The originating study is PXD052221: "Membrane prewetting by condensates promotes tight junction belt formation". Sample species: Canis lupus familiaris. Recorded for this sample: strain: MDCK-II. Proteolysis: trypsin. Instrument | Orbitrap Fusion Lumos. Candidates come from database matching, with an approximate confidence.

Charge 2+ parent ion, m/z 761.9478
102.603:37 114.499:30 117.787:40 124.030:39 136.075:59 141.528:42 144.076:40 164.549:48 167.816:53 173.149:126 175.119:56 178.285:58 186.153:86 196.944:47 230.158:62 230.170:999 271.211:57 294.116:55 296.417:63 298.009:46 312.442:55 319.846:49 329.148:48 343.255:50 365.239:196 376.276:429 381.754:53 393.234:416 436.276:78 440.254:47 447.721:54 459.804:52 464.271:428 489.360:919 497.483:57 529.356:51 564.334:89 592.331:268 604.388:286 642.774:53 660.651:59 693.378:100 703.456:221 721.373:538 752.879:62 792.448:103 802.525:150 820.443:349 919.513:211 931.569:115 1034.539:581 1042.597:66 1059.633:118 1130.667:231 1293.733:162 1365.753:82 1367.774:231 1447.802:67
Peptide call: [TMT6plex]-YAQEVVDLK[TMT6plex], 0.99
Modifications: a TMT 6/10/11-plex tag on the N-terminus and a TMT 6/10/11-plex tag on K9 | Formula: C64[13C]8H117N13[15N]2O20 | Calculated mass: 1521.8808 Da | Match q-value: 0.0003 | Neutral mass: 1521.881 Da | Residues the ladder does not order: none
Peak labels: [(376.276, "y1"), (489.360, "y2"), (604.388, "y3"), (703.456, "y4"), (802.525, "y5"), (931.569, "y6"), (1059.633, "y7"), (1130.667, "y8"), (393.234, "b1"), (464.271, "b2"), (592.331, "b3"), (721.373, "b4"), (820.443, "b5"), (919.513, "b6"), (1034.539, "b7"), (1042.597, "y7-NH3"), (365.239, "a1"), (436.276, "a2"), (564.334, "a3"), (693.378, "a4"), (792.448, "a5"), (329.148, "internal AQE"), (136.075, "imm(Y)"), (230.170, "whole tag")]